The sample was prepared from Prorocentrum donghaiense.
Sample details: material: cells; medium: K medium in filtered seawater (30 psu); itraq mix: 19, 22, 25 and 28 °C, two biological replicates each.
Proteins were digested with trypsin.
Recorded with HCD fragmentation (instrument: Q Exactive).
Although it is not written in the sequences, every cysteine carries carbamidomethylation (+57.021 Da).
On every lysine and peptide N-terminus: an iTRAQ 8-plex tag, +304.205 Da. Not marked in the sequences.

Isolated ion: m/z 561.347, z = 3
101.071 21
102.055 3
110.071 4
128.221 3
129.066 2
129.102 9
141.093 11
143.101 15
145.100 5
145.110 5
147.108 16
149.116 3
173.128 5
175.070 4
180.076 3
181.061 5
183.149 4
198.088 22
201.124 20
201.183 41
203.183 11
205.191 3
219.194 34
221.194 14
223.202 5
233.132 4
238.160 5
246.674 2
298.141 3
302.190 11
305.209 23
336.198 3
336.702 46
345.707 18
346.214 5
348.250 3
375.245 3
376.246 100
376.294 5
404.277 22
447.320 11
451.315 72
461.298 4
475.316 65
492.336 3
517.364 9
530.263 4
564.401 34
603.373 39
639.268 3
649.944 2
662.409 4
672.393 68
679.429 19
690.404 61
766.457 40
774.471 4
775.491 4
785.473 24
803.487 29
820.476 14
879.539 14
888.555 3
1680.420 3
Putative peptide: AVQSLISDLK
Estimated confidence: near certain, 99%
Chemical formula: C61[13C]14H132N18[15N]2O22
Monoisotopic mass: 1681.0235 Da
Matched intensity: 62%
Bond coverage: 9 of 9
Annotation:
| m/z | ion |
|---|---|
| 101.071 | imm Q |
| 173.128 | internal SL-CO |
| 201.124 | internal SL |
| 305.209 | cleaved tag |
| 348.250 | a1 |
| 376.246 | b1 |
| 447.320 | a2 |
| 451.315 | y1 |
| 475.316 | b2 |
| 564.401 | y2 |
| 603.373 | b3 |
| 662.409 | a4 |
| 672.393 | b4-H2O |
| 679.429 | y3 |
| 690.404 | b4 |
| 766.457 | y4 |
| 775.491 | a5 |
| 785.473 | b5-H2O |
| 803.487 | b5 |
| 879.539 | y5 |